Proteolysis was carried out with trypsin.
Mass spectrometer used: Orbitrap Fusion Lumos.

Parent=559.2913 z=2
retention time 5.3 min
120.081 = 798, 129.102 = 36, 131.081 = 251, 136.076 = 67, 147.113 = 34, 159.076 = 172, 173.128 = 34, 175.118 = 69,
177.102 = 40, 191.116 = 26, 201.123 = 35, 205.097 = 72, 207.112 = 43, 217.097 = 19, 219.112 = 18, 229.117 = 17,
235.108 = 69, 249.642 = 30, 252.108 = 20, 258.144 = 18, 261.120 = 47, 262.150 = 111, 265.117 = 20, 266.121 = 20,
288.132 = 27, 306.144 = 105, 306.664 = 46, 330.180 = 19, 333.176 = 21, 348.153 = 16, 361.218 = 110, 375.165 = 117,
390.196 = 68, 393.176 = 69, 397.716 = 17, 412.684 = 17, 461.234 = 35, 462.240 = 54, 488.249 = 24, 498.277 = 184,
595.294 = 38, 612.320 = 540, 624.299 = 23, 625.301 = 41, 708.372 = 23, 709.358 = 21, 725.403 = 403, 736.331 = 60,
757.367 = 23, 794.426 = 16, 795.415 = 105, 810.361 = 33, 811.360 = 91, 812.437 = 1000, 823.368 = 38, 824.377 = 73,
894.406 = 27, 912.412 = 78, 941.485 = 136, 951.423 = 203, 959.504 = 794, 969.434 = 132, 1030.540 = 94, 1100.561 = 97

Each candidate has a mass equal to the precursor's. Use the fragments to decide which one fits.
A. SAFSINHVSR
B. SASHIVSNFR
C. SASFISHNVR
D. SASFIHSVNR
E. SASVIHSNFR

A, sequence SAFSINHVSR.

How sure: 0.99
What each peak is: 175.118 y1 | 262.150 y2 | 361.218 y3 | 498.277 y4 | 612.320 y5 | 306.664 y5^2+ | 725.403 y6 | 812.437 y7 | 959.504 y8 | 1030.540 y9 | 159.076 b2 | 306.144 b3 | 393.176 b4 | 757.367 b7 | 595.294 y5-NH3 | 708.372 y6-NH3 | 794.426 y7-H2O | 795.415 y7-NH3 | 397.716 y7-H2O^2+ | 941.485 y8-H2O | 288.132 b3-H2O | 375.165 b4-H2O | 488.249 b5-H2O | 131.081 a2 | 173.128 internal SI-CO | 191.116 internal AF-CO | 201.123 internal SI | 207.112 internal FS-CO | 217.097 internal FS-H2O | 219.112 internal AF | 235.108 internal FS | 252.108 internal NH | 120.081 Imm-F